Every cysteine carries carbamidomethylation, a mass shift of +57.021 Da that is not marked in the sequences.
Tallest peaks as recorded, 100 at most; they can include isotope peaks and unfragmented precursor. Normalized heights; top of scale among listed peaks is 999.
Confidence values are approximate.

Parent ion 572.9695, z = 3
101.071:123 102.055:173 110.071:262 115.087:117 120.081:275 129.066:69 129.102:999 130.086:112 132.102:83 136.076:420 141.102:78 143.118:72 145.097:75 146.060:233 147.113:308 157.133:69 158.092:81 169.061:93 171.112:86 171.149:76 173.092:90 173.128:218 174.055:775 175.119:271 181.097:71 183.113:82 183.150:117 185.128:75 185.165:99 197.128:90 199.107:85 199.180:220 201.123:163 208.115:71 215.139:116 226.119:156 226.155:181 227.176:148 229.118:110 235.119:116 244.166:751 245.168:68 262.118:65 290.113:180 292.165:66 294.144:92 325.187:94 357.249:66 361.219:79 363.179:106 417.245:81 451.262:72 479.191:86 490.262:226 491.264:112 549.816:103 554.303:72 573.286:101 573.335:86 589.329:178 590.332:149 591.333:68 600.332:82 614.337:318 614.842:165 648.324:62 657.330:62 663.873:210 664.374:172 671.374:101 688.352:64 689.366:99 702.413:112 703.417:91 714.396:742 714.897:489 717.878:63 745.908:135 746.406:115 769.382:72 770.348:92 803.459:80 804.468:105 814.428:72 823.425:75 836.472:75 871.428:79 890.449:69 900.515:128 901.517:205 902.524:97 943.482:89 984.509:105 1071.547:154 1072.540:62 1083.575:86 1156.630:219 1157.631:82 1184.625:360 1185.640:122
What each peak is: y1 (147.113), y2 (244.166), y3 (357.249), y9 2+ (549.816), y10 2+ (614.337), y11 2+ (663.873), y12 2+ (714.396), y13 2+ (823.425), b2 (290.113), y1-H2O (129.102), y1-NH3 (130.086), y2-H2O (226.155), y13-H2O 2+ (814.428), a2 (262.118), immonium Q (101.071), immonium E (102.055), y2 isotope (245.168), y10 2+ isotope (614.842), y11 2+ isotope (664.374), y12 2+ isotope (714.897)
Proposed peptide: AW[Dioxidation]TVEQLRSEQLPK, probability 90%
Molecular formula: C75H121N21O25
Share of listed intensity explained: 35%
Order not shown by the fragments: Q6-Q11

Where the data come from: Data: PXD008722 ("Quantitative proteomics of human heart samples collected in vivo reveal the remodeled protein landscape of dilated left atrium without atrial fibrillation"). The biological source of the sample is Homo sapiens. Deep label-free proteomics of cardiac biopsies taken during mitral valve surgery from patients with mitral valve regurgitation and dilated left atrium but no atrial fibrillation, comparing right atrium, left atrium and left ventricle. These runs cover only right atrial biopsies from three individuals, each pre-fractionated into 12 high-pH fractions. The sample: material: right atrium biopsy; clinical group: mitral valve regurgitation; fraction: 7. The digestion used trypsin. Fragmentation by HCD; spectra measured on Q Exactive.